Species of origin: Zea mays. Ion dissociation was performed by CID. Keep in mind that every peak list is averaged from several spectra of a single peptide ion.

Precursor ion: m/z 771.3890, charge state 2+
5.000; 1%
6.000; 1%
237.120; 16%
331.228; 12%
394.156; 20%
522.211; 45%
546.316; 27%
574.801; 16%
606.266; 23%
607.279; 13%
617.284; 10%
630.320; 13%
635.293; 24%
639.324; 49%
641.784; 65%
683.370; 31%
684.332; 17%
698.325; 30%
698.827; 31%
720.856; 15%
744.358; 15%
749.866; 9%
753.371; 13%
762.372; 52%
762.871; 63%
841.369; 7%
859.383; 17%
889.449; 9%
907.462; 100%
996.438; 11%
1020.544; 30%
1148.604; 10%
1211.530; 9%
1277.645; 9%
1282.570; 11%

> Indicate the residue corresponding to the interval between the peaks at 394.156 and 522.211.
Taking the difference yields 128.055, in agreement with glutamine (Q), residue mass 128.059.

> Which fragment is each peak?
237.120 [a2], 331.228 [y3], 394.156 [b3], 522.211 [b4], 546.316 [y5], 574.801 [y10++], 606.266 [b10++], 617.284 [b5-H2O], 630.320 [y11-H2O++], 635.293 [b5], 639.324 [y11++], 641.784 [b11++], 683.370 [y6], 698.325 [b12++], 698.827 [b12++ iso1], 720.856 [y12++], 753.371 [y7-NH3], 762.372 [precursor-H2O++], 762.871 [precursor-NH3++], 841.369 [b7-H2O], 859.383 [b7], 889.449 [y8-H2O], 907.462 [y8], 996.438 [b8], 1020.544 [y9], 1148.604 [y10], 1211.530 [b10], 1277.645 [y11], 1282.570 [b11]

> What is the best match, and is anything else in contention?
TYEQIHSHSQALK, probability 99%

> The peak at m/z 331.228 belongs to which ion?
You are looking at y3 at m/z 331.228, which corresponds to the last 3 residues (ALK), charge 1+.

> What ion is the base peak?
m/z: 907.462 | Ion: y8 | Description: the last 8 residues (HSHSQALK), charge 1+

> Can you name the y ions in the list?
y3, y5, y6, y8, y9, y10, y11 and y12.